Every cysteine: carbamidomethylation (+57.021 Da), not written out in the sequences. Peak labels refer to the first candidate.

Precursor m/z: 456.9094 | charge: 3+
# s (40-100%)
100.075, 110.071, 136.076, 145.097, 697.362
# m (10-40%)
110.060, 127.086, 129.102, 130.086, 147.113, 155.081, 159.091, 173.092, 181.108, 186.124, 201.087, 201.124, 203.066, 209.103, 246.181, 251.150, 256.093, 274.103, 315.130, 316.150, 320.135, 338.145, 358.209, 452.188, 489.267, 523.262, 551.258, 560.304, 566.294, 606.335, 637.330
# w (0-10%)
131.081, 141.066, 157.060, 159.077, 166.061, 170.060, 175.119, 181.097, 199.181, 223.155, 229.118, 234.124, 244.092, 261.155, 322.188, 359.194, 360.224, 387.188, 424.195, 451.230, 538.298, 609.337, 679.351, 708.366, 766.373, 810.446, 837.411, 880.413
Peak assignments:
- 110.071: imm H
- 129.102: y1-H2O
- 130.086: y1-NH3
- 145.097: a2
- 147.113: y1
- 155.081: b2-H2O
- 173.092: b2
- 246.181: y2
- 256.093: int. ASD-H2O
- 274.103: int. ASD
- 315.130: int. AEN
- 316.150: int. SDL
- 320.135: int. HAE-H2O
- 322.188: int. LHA
- 338.145: int. HAE
- 360.224: y3
- 387.188: int. ASDL
- 451.230: precursor-NH3 3+
- 452.188: int. HAEN
- 489.267: y4
- 560.304: y5
- 679.351: y6-H2O
- 697.362: y6
- 810.446: y7
Sequence: ATASDLLHAENVK
Chance of being right: 0.99
Molecular formula: C58H97N17O21; Calculated mass: 1367.7045 Da; Error: +1.4 ppm; Matched intensity: 56%; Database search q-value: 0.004; From protein: Radixin (MGAL_10B045626, A0A8B6GN93); Protein's organism: Mytilus galloprovincialis; Observed mass: 1367.706 Da; Residues the ladder does not order: A1-T2, A3-L6

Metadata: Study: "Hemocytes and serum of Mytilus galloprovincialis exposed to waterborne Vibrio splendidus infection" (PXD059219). Source organism: Mytilus galloprovincialis. Experimental condition: run type: fraction series; material: hemocytes; tmt mix: 5 control and 5 Vibrio splendidus infected pools; fraction: high pH fraction 1. The protein sample was treated with trypsin for digestion. Acquisition was done on LTQ Orbitrap Elite.